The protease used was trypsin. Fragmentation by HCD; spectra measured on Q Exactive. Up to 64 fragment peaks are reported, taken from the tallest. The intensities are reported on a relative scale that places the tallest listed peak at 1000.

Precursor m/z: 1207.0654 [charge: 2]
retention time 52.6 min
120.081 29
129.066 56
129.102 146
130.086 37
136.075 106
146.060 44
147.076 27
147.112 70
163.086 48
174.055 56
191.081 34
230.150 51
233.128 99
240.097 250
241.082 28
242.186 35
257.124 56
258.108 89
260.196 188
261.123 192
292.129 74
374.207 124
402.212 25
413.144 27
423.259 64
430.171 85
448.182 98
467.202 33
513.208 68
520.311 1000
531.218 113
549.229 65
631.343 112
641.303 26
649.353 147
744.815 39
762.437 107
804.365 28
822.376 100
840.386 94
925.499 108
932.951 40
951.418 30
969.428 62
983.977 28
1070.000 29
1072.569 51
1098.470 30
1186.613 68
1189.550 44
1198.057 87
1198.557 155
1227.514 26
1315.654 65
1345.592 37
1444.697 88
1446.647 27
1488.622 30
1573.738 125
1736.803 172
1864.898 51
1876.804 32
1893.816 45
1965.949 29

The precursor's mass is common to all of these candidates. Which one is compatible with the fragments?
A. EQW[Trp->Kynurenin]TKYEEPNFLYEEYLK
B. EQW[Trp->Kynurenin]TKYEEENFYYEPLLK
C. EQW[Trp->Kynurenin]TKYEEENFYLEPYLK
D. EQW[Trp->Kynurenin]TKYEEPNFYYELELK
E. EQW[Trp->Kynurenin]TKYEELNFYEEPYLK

Option C, EQW[Trp->Kynurenin]TKYEEENFYLEPYLK.

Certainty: 0.90
Interpreted peaks: imm F 120.081, y1-H2O 129.102, y1-NH3 130.086, imm Y 136.075, y1 147.112, int TK 230.150, int PY-CO 233.128, b2-H2O 240.097, b2-NH3 241.082, y2-H2O 242.186, b2 258.108, y2 260.196, int PY 261.123, int W[Trp->Kynurenin]T 292.129, int PYL 374.207, y3 423.259, b3-H2O 430.171, b3 448.182, y4 520.311, b4-H2O 531.218, b4 549.229, y5-H2O 631.343, y5 649.353, b11^2 744.815, y6 762.437, b6-H2O 822.376, b6 840.386, y7 925.499, y14^2 932.951, b7-H2O 951.418, b7 969.428, y16-NH3^2 1070.000, y8 1072.569, b8 1098.470, y9 1186.613, p-H2O^2 1198.057, p-NH3^2 1198.557, b9 1227.514, y10 1315.654, y11 1444.697, b11 1488.622, y12 1573.738, y13 1736.803, y14 1864.898, b14 1893.816, y15 1965.949